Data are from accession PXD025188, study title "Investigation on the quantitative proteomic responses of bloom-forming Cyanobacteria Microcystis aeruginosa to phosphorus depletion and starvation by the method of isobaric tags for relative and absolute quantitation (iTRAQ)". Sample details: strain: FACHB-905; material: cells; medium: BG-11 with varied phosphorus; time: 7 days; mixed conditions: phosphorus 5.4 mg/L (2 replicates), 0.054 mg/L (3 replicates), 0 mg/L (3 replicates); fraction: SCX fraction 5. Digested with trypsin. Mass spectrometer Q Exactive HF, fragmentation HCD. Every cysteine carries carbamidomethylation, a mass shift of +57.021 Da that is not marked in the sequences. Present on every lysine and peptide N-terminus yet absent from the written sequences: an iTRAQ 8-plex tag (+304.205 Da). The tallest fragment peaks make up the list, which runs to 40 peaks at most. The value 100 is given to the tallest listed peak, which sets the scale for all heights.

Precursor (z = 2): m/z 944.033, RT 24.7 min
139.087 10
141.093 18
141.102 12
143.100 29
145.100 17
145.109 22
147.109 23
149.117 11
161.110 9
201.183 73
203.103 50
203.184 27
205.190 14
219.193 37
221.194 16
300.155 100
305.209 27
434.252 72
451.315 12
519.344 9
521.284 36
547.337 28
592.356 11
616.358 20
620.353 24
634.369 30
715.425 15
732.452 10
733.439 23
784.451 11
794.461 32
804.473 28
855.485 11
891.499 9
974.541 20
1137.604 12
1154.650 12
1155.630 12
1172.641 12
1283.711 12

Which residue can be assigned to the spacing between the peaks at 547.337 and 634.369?
Between the peaks lies a gap of 87.032, matching serine (S), for which the residue mass is 87.032.

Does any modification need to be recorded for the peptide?
No, there is none to report.

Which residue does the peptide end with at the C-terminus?
Residue: serine (S).

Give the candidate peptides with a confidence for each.
ELSVASTYKPPS [99%]

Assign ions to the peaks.
203.10 y2
300.16 y3
305.21 intact tag
434.25 b1
519.34 a2
547.34 b2
616.36 b3-H2O
634.37 b3
715.43 b4-H2O
732.45 y4
733.44 b4
784.45 internal-STYK
794.46 b9^2
804.47 b5
891.50 b6
974.54 b7-H2O
1137.60 b8-H2O
1154.65 y8
1155.63 b8

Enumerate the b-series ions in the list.
b1, b2, b3, b4, b5, b6, b8 and b9.

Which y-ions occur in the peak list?
y2, y3, y4 and y8.